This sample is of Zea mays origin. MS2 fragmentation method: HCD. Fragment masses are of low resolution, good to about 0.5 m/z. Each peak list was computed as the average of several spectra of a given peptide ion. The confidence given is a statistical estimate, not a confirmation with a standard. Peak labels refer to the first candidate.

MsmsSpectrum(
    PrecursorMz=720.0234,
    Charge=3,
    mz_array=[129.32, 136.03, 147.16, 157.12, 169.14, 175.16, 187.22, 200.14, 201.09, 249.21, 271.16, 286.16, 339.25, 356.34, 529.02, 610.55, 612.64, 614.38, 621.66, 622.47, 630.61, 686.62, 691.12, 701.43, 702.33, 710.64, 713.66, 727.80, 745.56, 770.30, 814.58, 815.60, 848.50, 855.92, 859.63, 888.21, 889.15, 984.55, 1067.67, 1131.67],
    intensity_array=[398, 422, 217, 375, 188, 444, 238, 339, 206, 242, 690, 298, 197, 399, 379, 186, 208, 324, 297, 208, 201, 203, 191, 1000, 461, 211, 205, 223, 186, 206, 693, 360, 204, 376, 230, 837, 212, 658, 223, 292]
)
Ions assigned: 175.16 y1 | 614.38 y5 | 701.43 y6 | 814.58 y7 | 984.55 y9 | 1131.67 y10 | 630.61 y11^2 | 745.56 y13^2 | 859.63 y15^2 | 888.21 y16^2 | 157.12 b2 | 271.16 b3 | 702.33 y6 13C | 815.60 y7 13C
Best match: VGNIGDLTEQM[Oxidation]GLLSSTNHR (prob. 99%)
Mods: oxidation on M11 | Monoisotopic mass: 2157.0484 Da | Matched intensity: 50% | Order not fixed by the main ion series: V1-G2, D6-L7, T8-E9, G12-L13, S16-H19